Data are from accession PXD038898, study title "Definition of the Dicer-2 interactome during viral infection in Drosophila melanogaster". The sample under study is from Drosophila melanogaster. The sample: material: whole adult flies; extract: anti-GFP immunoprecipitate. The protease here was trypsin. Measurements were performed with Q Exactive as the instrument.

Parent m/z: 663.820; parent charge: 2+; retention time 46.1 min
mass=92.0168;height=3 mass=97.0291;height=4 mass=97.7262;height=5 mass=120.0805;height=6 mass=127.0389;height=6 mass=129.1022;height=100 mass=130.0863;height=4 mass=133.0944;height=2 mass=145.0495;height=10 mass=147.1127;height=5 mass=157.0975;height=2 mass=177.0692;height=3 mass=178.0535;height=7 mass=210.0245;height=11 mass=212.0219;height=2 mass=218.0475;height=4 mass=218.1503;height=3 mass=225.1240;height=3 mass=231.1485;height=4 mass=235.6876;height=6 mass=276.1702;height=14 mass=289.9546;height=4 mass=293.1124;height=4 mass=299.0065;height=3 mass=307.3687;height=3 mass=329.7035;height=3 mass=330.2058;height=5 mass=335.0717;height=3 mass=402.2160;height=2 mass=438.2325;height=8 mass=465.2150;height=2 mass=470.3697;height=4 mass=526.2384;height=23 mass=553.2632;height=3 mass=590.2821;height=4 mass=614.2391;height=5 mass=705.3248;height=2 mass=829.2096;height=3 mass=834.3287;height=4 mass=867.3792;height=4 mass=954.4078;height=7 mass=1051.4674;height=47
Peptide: FKPSDQADGYAK (0.99)
PTMs: none; Chemical formula: C59H87N15O20; Cleavages seen: 8 of 11; Protein's organism: Drosophila melanogaster; Measured neutral mass: 1325.625 Da; Order taken from the database: D5-A7, G9-Y10
Ion assignments: 147.11 (y1+); 218.15 (y2+); 438.23 (y4+); 553.26 (y5+); 867.38 (y8+); 954.41 (y9+); 1051.47 (y10+); 526.24 (y10++); 590.28 (y11++); 276.17 (b2+); 129.10 (y1-H2O+); 130.09 (y1-NH3+); 614.24 (int(PSDQAD)); 120.08 (immonium F)